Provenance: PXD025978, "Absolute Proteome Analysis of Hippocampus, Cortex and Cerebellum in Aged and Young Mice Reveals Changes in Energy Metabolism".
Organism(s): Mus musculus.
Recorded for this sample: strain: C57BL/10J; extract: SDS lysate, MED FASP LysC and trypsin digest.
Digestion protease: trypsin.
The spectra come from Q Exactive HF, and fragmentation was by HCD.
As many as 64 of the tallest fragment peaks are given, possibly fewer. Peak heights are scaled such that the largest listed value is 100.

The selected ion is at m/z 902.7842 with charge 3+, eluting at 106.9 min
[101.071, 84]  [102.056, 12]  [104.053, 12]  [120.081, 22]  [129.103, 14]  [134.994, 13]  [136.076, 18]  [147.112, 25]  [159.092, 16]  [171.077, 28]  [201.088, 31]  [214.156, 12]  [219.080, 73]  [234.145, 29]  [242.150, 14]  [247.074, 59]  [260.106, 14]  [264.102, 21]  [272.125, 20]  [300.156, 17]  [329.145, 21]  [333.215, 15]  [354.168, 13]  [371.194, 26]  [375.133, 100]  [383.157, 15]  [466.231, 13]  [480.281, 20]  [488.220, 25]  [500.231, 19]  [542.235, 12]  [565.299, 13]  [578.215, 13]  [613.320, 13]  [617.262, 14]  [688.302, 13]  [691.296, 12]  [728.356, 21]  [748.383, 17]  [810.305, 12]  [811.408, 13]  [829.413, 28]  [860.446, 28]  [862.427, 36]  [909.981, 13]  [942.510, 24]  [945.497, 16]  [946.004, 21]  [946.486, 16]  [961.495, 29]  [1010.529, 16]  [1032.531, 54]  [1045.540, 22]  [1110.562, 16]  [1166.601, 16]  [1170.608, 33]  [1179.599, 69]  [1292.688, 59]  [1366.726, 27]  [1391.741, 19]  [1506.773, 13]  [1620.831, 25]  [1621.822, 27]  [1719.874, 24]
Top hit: DMQLEAEAVVNDVLFAVNHMFVSK, probability 0.99
Precursor error: +4.2 ppm
Bond coverage: 21 of 23
Protein match: GSK3B-interacting protein (Gskip, Q8BGR8)
Position in protein: 32-55
Neutral mass: 2705.331 Da
Residues the ladder does not order: D1-M2, H19-M20
Interpreted peaks:
b3: 375.133
Q immonium: 101.071
a2: 219.080
y10: 1179.599
y11: 1292.688
b2: 247.074
y9: 1032.531
y7: 862.427
internal-EA: 201.088
y8: 961.495
y2: 234.145
y15²⁺: 860.446
y14 13C: 1621.822
internal-QLE: 371.194
y1: 147.112
b4: 488.220
y14: 1620.831
y15: 1719.874
F immonium: 120.081
y19²⁺: 1045.540
internal-VND: 329.145
y17²⁺ 13C: 946.004
internal-AEA: 272.125
y4: 480.281
y12: 1391.741
internal-EAV: 300.156
y6: 748.383
y17²⁺: 945.497
y21²⁺: 1166.601
y3: 333.215
y1-H2O: 129.103
b5: 617.262
internal-QL: 242.150
internal-MQ: 260.106
b6: 688.302
y13: 1506.773
y16²⁺: 909.981
internal-QL-CO: 214.156
E immonium: 102.056
M immonium: 104.053